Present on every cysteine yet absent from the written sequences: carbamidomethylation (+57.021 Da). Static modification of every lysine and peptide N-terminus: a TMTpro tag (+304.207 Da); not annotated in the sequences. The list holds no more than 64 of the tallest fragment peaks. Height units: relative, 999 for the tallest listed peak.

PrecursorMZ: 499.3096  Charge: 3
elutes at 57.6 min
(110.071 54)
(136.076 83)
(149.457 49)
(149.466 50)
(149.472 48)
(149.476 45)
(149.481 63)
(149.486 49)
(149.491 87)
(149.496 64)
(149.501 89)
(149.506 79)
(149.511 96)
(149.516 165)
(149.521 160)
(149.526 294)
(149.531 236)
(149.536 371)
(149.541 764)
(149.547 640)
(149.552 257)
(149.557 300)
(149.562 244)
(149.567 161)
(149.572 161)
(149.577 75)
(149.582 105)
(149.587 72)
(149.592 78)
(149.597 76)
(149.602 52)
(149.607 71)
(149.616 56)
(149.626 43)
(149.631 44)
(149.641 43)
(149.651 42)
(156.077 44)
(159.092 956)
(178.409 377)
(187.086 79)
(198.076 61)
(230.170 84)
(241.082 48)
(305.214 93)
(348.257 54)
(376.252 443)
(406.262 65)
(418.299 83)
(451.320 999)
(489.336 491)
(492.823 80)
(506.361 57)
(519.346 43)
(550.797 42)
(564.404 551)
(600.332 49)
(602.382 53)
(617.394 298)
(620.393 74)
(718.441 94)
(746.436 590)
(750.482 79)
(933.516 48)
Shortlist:
1. AIQEWLK (confidence 99%)
Formula: C58[13C]14H116N12[15N]4O17; Cleavages seen: 6 of 6; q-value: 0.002; Taxon: Homo sapiens; Observed mass: 1494.907 Da; Residues whose order the peaks leave open: none
Fragment assignments:
(110.071 54) = n/a
(136.076 83) = n/a
(149.457 49) = n/a
(149.466 50) = n/a
(149.472 48) = n/a
(149.476 45) = n/a
(149.481 63) = n/a
(149.486 49) = n/a
(149.491 87) = n/a
(149.496 64) = n/a
(149.501 89) = n/a
(149.506 79) = n/a
(149.511 96) = n/a
(149.516 165) = n/a
(149.521 160) = n/a
(149.526 294) = n/a
(149.531 236) = n/a
(149.536 371) = n/a
(149.541 764) = n/a
(149.547 640) = n/a
(149.552 257) = n/a
(149.557 300) = n/a
(149.562 244) = n/a
(149.567 161) = n/a
(149.572 161) = n/a
(149.577 75) = n/a
(149.582 105) = n/a
(149.587 72) = n/a
(149.592 78) = n/a
(149.597 76) = n/a
(149.602 52) = n/a
(149.607 71) = n/a
(149.616 56) = n/a
(149.626 43) = n/a
(149.631 44) = n/a
(149.641 43) = n/a
(149.651 42) = n/a
(156.077 44) = n/a
(159.092 956) = immonium W
(178.409 377) = n/a
(187.086 79) = n/a
(198.076 61) = n/a
(230.170 84) = n/a
(241.082 48) = n/a
(305.214 93) = intact tag
(348.257 54) = a1
(376.252 443) = b1
(406.262 65) = n/a
(418.299 83) = n/a
(451.320 999) = y1
(489.336 491) = b2
(492.823 80) = n/a
(506.361 57) = n/a
(519.346 43) = n/a
(550.797 42) = n/a
(564.404 551) = y2
(600.332 49) = n/a
(602.382 53) = n/a
(617.394 298) = b3
(620.393 74) = n/a
(718.441 94) = a4
(746.436 590) = b4
(750.482 79) = y3
(933.516 48) = n/a

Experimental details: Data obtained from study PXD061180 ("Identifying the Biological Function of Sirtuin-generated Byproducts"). The sample originates from Homo sapiens. Recorded for this sample: strain: HCT116; material: cell lysate; extract: soluble fraction after 48-58 °C heat gradient; multiplexed treatments: water control, O-acetyl-ADP-ribose, ADP-ribose, nicotinamide, NAD, AMP (1 mM each). Protease for the digest: trypsin. Fragmentation was carried out by HCD, with Orbitrap Fusion Lumos as the instrument.